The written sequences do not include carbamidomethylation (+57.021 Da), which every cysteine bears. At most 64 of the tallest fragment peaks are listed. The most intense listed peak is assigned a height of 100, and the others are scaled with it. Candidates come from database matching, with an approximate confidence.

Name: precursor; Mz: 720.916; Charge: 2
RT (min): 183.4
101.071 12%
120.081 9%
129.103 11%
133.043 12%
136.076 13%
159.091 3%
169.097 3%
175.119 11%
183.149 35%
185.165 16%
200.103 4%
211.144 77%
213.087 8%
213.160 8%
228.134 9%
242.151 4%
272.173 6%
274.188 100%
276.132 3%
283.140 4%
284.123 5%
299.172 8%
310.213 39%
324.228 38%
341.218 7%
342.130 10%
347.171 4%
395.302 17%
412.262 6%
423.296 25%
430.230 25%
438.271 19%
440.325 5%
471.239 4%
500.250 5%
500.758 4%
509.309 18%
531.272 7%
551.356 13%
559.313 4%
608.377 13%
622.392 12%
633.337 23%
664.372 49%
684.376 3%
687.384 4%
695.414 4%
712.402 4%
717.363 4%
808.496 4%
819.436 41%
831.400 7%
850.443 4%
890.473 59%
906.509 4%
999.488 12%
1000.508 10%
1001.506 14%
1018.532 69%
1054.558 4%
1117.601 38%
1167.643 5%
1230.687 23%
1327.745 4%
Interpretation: IPLVQAVSPFDVR (very high, 99%)
Molecular formula: C67H109N17O18
Neutral mass: 1439.817 Da
Order not shown by the fragments: V7-S8, P9-D11
Identified fragments:
101.071 12% <imm. Q>
120.081 9% <imm. F>
129.103 11% <?>
133.043 12% <?>
136.076 13% <?>
159.091 3% <?>
169.097 3% <?>
175.119 11% <y1>
183.149 35% <a2>
185.165 16% <internal LV-CO>
200.103 4% <internal QA>
211.144 77% <b2>
213.087 8% <?>
213.160 8% <internal LV>
228.134 9% <internal VQ>
242.151 4% <?>
272.173 6% <?>
274.188 100% <y2>
276.132 3% <?>
283.140 4% <?>
284.123 5% <?>
299.172 8% <internal VQA>
310.213 39% <internal PLV>
324.228 38% <b3>
341.218 7% <internal LVQ>
342.130 10% <?>
347.171 4% <?>
395.302 17% <a4>
412.262 6% <?>
423.296 25% <b4>
430.230 25% <?>
438.271 19% <internal PLVQ>
440.325 5% <?>
471.239 4% <?>
500.250 5% <?>
500.758 4% <?>
509.309 18% <internal PLVQA>
531.272 7% <?>
551.356 13% <b5>
559.313 4% <?>
608.377 13% <internal PLVQAV>
622.392 12% <b6>
633.337 23% <y5>
664.372 49% <y12++>
684.376 3% <?>
687.384 4% <?>
695.414 4% <?>
712.402 4% <p-NH3++>
717.363 4% <?>
808.496 4% <b8>
819.436 41% <y7>
831.400 7% <?>
850.443 4% <?>
890.473 59% <y8>
906.509 4% <?>
999.488 12% <?>
1000.508 10% <?>
1001.506 14% <y9-NH3>
1018.532 69% <y9>
1054.558 4% <?>
1117.601 38% <y10>
1167.643 5% <b11>
1230.687 23% <y11>
1327.745 4% <y12>

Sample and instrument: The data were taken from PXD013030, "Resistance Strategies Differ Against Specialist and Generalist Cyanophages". Conditions of this sample: organism: Synechococcus; treatment: cyanophage infection. Protease: trypsin. The spectra come from Q Exactive, and fragmentation was by HCD.